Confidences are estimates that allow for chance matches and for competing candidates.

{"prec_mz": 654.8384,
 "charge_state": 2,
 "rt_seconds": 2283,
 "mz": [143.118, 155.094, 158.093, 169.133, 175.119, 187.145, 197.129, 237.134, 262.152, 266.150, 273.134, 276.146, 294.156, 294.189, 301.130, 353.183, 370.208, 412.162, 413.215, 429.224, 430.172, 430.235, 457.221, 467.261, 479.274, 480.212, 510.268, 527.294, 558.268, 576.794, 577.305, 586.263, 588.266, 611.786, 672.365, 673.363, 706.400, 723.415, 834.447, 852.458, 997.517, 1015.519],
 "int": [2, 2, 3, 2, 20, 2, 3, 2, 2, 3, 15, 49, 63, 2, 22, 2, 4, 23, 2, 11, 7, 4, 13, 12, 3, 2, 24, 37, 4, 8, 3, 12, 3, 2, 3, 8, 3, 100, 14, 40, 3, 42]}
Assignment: GVHYEPVPPASR, probability 99%
Modified residues: none
Formula: C59H89N17O17
Error: +0.0 ppm
Bonds covered: 7 of 11
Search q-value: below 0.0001
Source protein: Phospholipase B-like (PLBD2, F6X085)
Residues: 49-60
Species: Equus caballus
Explained peaks: 158.09 [y1-NH3]; 169.13 [int PV-CO]; 175.12 [y1]; 197.13 [int PV]; 237.13 [int VH]; 262.15 [y2]; 266.15 [int PPA]; 273.13 [int HY-CO]; 276.15 [b3-H2O]; 294.16 [b3]; 301.13 [int HY]; 353.18 [int PPAS]; 412.16 [int HYE-H2O]; 413.22 [y4-NH3]; 429.22 [a4]; 430.17 [int HYE]; 457.22 [b4]; 510.27 [y5-NH3]; 527.29 [y5]; 558.27 [a5]; 576.79 [y10++]; 586.26 [b5]; 723.42 [y7]; 834.45 [y8-H2O]; 852.46 [y8]; 997.52 [y9-H2O]; 1015.52 [y9]

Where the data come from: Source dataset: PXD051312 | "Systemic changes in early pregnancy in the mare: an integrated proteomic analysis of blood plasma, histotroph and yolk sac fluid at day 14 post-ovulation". Organism(s): Equus caballus. Plasma lysed in Na2CO3 with inhibitors, sonicated, urea/thiourea denatured, reduced (DTT), alkylated (iodoacetamide), Lys-C/trypsin digested, lipids precipitated with formic acid, desalted; processed in batches of 12; LC-MS/MS on Orbitrap (Exactive Plus / Exploris 480). Peptides were generated by digestion with trypsin. Precursors were fragmented using HCD.